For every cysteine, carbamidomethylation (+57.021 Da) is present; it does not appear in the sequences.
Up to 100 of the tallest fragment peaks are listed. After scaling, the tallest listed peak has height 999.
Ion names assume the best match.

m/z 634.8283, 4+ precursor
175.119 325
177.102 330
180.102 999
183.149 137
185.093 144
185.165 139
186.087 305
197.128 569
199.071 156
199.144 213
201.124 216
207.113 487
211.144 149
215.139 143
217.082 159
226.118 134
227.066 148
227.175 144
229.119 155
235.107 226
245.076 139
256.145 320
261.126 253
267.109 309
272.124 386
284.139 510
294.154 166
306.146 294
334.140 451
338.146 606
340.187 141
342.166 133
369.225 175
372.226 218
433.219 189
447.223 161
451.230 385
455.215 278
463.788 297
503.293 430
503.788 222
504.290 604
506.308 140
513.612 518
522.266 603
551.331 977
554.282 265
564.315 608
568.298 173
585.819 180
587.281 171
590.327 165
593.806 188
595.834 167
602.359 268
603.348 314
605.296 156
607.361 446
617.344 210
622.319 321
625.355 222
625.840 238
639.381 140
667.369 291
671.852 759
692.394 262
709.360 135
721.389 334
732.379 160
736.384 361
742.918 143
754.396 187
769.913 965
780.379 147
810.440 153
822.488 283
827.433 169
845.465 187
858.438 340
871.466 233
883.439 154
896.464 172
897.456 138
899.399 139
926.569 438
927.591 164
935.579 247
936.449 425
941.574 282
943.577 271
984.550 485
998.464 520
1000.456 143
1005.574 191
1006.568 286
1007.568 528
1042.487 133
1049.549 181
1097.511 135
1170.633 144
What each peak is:
769.913: y15++
671.852: y13++
197.128: b2
998.464: b9
513.612: y15+++
736.384: b7-H2O
721.389: y14++
622.319: y12++
667.369: b6
455.215: PLED internal
554.282: b5
593.806: y11++
754.396: b7
1049.549: y10
568.298: PLEDL internal
827.433: y16++
294.154: VGH internal
883.439: b8
340.187: PLE internal
Shortlist:
1) VPLEDLSEDPVVGHLGTSTEEGKK (confident)
Modifications: none
Elemental formula: C109H178N28O41
Theoretical neutral mass: 2535.2704 Da
Explained intensity: 23%
Protein match: tRNA (guanine-N(7)-)-methyltransferase (METTL1, Q9UBP6)
Protein's organism: Homo sapiens
Measured neutral mass: 2535.284 Da

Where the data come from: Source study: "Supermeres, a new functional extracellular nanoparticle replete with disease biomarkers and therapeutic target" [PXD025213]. Sample: Homo sapiens. The protein sample was treated with trypsin for digestion. The instrument was Q Exactive Plus, and the fragmentation method was HCD.